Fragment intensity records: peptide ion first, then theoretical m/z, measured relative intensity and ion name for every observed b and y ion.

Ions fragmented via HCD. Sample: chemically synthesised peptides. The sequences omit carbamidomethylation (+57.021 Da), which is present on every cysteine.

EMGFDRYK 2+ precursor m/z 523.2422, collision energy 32
[147.113,100] <y_1>,[261.090,3] <b_2>,
[310.176,6] <y_2>,[393.201,18] <y_6++>,
[458.721,16] <y_7++>,[581.304,18] <y_4>,
[728.373,11] <y_5>,[785.394,72] <y_6>,
[899.372,6] <b_7>,[916.435,9] <y_7>

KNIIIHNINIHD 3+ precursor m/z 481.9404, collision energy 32
[134.045,5] <y_1>,[243.145,6] <b_2>,
[271.104,100] <y_2>,[356.229,15] <b_3>,
[360.232,16] <b_6++>,[384.188,12] <y_3>,
[417.253,28] <b_7++>,[431.712,43] <y_7++>,
[469.313,25] <b_4>,[473.795,10] <b_8++>,
[488.254,21] <y_8++>,[498.231,22] <y_4>,
[530.817,34] <b_9++>,[544.796,14] <y_9++>,
[582.397,33] <b_5>,[587.359,8] <b_10++>,
[601.338,13] <y_10++>,[611.315,20] <y_5>,
[658.359,16] <y_11++>,[719.456,7] <b_6>,
[725.358,41] <y_6>,[833.499,3] <b_7>,
[862.417,33] <y_7>,[975.501,16] <y_8>,
[1060.626,5] <b_9>,[1088.585,8] <y_9>

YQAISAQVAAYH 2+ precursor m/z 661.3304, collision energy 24
[156.077,10] <y_1>,[292.129,100] <b_2>,
[319.140,8] <y_2>,[344.674,1] <y_6++>,
[363.166,73] <b_3>,[380.193,1] <y_7++>,
[390.177,11] <y_3>,[423.709,1] <y_8++>,
[461.214,12] <y_4>,[476.250,13] <b_4>,
[480.251,1] <y_9++>,[515.769,1] <y_10++>,
[560.283,6] <y_5>,[563.282,2] <b_5>,
[579.799,3] <y_11++>,[634.320,1] <b_6>,
[688.341,5] <y_6>,[759.378,9] <y_7>,
[762.378,1] <b_7>,[846.410,35] <y_8>,
[861.446,1] <b_8>,[932.484,1] <b_9>,
[959.495,16] <y_9>,[1003.521,1] <b_10>,
[1030.532,43] <y_10>,[1158.590,1] <y_11>,
[1166.584,1] <b_11>

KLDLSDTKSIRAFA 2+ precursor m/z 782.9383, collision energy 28
[242.186,30] <b_2>,[357.213,54] <b_3>,
[464.262,14] <y_4>,[470.297,23] <b_4>,
[604.835,20] <y_11++>,[629.362,19] <b_11++>,
[662.349,100] <y_12++>,[664.378,57] <y_6>,
[672.356,36] <b_6>,[718.891,77] <y_13++>,
[738.414,58] <b_13++>,[792.473,21] <y_7>,
[893.520,77] <y_8>,[901.499,18] <b_8>,
[1008.547,34] <y_9>,[1095.579,99] <y_10>,
[1208.663,44] <y_11>,[1323.690,43] <y_12>

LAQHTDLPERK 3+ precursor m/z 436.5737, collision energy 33
[147.113,10] <y_1>,[185.128,15] <b_2>,
[265.158,34] <y_4++>,[303.214,7] <y_2>,
[321.700,8] <y_5++>,[333.664,9] <b_6++>,
[432.257,10] <y_3>,[498.267,41] <y_8++>,
[529.309,100] <y_4>,[581.304,6] <b_10++>,
[597.815,47] <y_10++>,[642.393,29] <y_5>,
[666.321,31] <b_6>,[757.420,23] <y_6>,
[779.405,5] <b_7>,[858.468,34] <y_7>,
[995.527,14] <y_8>

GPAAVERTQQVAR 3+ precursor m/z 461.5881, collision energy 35
[155.081,27] <b_2>,[175.119,17] <y_1>,
[226.119,14] <b_3>,[246.156,2] <y_2>,
[297.156,4] <b_4>,[345.224,2] <y_3>,
[429.749,8] <y_7++>,[494.270,16] <y_8++>,
[543.804,34] <y_9++>,[569.304,3] <b_11++>,
[579.323,71] <y_10++>,[614.841,100] <y_11++>

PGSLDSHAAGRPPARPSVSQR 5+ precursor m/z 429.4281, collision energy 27
[155.081,12] <b_2>,[175.119,7] <y_1>,
[242.114,5] <b_3>,[337.185,5] <y_6++>,
[347.661,9] <b_7++>,[350.509,6] <b_11+++>,
[355.198,2] <b_4>,[365.540,3] <y_10+++>,
[383.180,4] <b_8++>,[390.210,6] <y_3>,
[436.581,4] <y_12+++>,[460.260,27] <y_13+++>,
[470.225,21] <b_5>,[483.939,100] <y_14+++>,
[499.281,5] <y_9++>,[529.626,19] <y_15+++>,
[547.807,19] <y_10++>,[558.636,26] <y_16+++>,
[596.979,56] <y_17+++>,[634.673,20] <y_18+++>,
[673.363,3] <y_6>

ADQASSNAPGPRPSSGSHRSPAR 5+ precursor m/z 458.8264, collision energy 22
[187.071,2] <b_2>,[315.130,3] <b_3>,
[386.167,2] <b_4>,[464.580,3] <y_13+++>,
[483.587,8] <y_14+++>,[515.938,100] <y_15+++>,
[539.617,7] <y_16+++>,[560.231,1] <b_6>,
[577.631,4] <y_17+++>,[606.642,4] <y_18+++>,
[635.653,1] <y_19+++>,[674.274,7] <b_7>,
[745.311,2] <b_8>

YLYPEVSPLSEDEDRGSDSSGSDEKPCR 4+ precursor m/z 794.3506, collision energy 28
[175.119,5] <y_1>,[277.155,100] <b_2>,
[280.652,2] <y_4++>,[345.174,5] <y_5++>,
[432.202,17] <y_3>,[440.218,10] <b_3>,
[474.714,3] <y_8++>,[560.297,8] <y_4>,
[561.746,6] <y_10++>,[594.583,3] <y_16+++>,
[632.926,2] <y_17+++>,[689.340,14] <y_5>,
[704.951,5] <y_19+++>,[742.645,5] <y_20+++>,
[765.382,1] <b_6>,[769.337,18] <y_14++>,
[774.996,55] <y_21+++>,[804.007,38] <y_22+++>,
[826.850,5] <y_15++>,[837.030,12] <y_23+++>,
[880.044,7] <y_24+++>,[891.371,11] <y_16++>,
[912.395,49] <y_25+++>,[948.420,3] <y_8>,
[948.885,6] <y_17++>,[966.749,11] <y_26+++>,
[1013.406,9] <y_18++>,[1035.452,2] <y_9>,
[1056.922,32] <y_19++>,[1113.464,15] <y_20++>,
[1122.484,11] <y_10>,[1161.991,59] <y_21++>,
[1205.507,45] <y_22++>,[1255.041,26] <y_23++>,
[1319.562,8] <y_24++>

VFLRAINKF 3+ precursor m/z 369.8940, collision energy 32
[166.086,83] <y_1>,[247.144,11] <b_2>,
[261.158,23] <y_4++>,[294.181,52] <y_2>,
[408.224,8] <y_3>,[431.269,100] <y_7++>,
[504.803,29] <y_8++>,[521.308,4] <y_4>,
[587.366,9] <b_5>,[592.345,7] <y_5>,
[748.446,17] <y_6>,[814.493,5] <b_7>,
[861.531,28] <y_7>

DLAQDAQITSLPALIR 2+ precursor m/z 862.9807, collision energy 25
[175.119,10] <y_1>,[229.118,13] <b_2>,
[288.203,11] <y_2>,[300.155,13] <b_3>,
[401.287,6] <y_3>,[428.214,12] <b_4>,
[472.324,3] <y_4>,[543.241,13] <b_5>,
[569.377,100] <y_5>,[614.278,21] <b_6>,
[682.461,20] <y_6>,[713.407,11] <y_13++>,
[742.337,24] <b_7>,[748.925,9] <y_14++>,
[769.493,35] <y_7>,[855.421,32] <b_8>,
[870.541,98] <y_8>,[956.468,10] <b_9>,
[983.625,53] <y_9>,[1043.500,4] <b_10>,
[1111.683,37] <y_10>,[1156.584,6] <b_11>,
[1182.720,19] <y_11>,[1297.747,22] <y_12>,
[1425.806,3] <y_13>,[1496.843,1] <y_14>

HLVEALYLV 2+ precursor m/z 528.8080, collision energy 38
[118.086,30] <y_1>,[231.170,72] <y_2>,
[240.134,7] <b_4++>,[251.150,45] <b_2>,
[350.219,17] <b_3>,[479.261,18] <b_4>,
[550.298,82] <b_5>,[663.382,100] <b_6>,
[826.446,18] <b_7>

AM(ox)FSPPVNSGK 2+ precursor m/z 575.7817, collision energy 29
[147.113,1] <y_1>,[204.134,1] <y_2>,
[219.080,41] <b_2>,[291.166,2] <y_3>,
[349.695,5] <y_7++>,[366.148,11] <b_3>,
[393.211,1] <y_8++>,[405.209,6] <y_4>,
[453.180,8] <b_4>,[466.745,1] <y_9++>,
[504.278,1] <y_5>,[540.263,2] <y_10++>,
[550.233,1] <b_5>,[601.330,10] <y_6>,
[698.383,100] <y_7>,[746.354,1] <b_7>,
[785.415,34] <y_8>,[932.484,50] <y_9>